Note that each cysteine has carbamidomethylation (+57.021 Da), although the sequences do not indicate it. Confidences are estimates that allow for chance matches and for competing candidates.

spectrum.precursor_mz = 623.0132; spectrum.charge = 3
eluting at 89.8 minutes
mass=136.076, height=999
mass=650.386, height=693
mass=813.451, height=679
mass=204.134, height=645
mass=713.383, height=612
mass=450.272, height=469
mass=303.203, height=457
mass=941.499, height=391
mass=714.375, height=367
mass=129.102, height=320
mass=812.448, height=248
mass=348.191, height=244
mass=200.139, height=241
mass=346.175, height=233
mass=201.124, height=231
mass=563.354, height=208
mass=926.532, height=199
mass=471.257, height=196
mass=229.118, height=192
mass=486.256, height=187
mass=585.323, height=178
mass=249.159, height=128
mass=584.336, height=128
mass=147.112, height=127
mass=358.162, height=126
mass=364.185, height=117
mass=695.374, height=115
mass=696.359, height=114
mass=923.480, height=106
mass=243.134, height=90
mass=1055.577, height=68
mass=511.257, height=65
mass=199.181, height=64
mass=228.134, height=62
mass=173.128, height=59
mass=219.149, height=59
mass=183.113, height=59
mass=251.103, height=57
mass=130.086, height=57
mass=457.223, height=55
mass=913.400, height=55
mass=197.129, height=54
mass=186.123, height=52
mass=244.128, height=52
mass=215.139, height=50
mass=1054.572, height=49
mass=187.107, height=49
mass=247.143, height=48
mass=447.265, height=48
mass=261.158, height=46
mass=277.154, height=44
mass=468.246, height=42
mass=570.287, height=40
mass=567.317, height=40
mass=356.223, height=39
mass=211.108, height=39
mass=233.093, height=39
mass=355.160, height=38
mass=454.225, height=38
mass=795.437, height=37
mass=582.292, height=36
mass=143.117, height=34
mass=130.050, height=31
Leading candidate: NLKDLEVELYSIFVGK
Reliability: 99%
Calculated mass: 1866.0139 Da
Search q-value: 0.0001
Residues whose order the peaks leave open: N1-L2
Peak annotations:
y(1)+: 147.112
y(2)+: 204.134
y(3)+: 303.203
y(4)+: 450.272
y(5)+: 563.354
y(6)+: 650.386
y(7)+: 813.451
y(8)+: 926.532
y(9)+: 1055.577
b(2)+: 228.134
b(3)+: 356.223
b(4)+: 471.257
b(5)+: 584.336
b(6)+: 713.383
b(7)+: 812.448
b(8)+: 941.499
b(9)+: 1054.572
y(1)-H2O+: 129.102
y(1)-NH3+: 130.086
y(2)-H2O+: 186.123
y(2)-NH3+: 187.107
b(2)-NH3+: 211.108
b(4)-NH3+: 454.225
b(5)-NH3+: 567.317
b(6)-H2O+: 695.374
b(6)-NH3+: 696.359
b(6)-H2O++: 348.191
b(7)-NH3+: 795.437
b(8)-H2O+: 923.480
a(2)+: 200.139
int SI-CO: 173.128
int SI-H2O: 183.113
int SI: 201.124
int LE-CO: 215.139
int FV-CO: 219.149
int DL: 229.118
int YS-H2O: 233.093
int LE: 243.134
int KD: 244.128
int FV: 247.143
int LY-CO: 249.159
int YS: 251.103
int IF: 261.158
int LY: 277.154
int LYS-H2O: 346.175
int DLE: 358.162
int LYS: 364.185
int KDLE: 486.256
int YSIF: 511.257
imm Y: 136.076

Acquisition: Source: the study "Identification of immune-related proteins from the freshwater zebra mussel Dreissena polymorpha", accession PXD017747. The sample was prepared from Dreissena polymorpha. The proteins were cleaved with trypsin. The instrument was Q Exactive HF.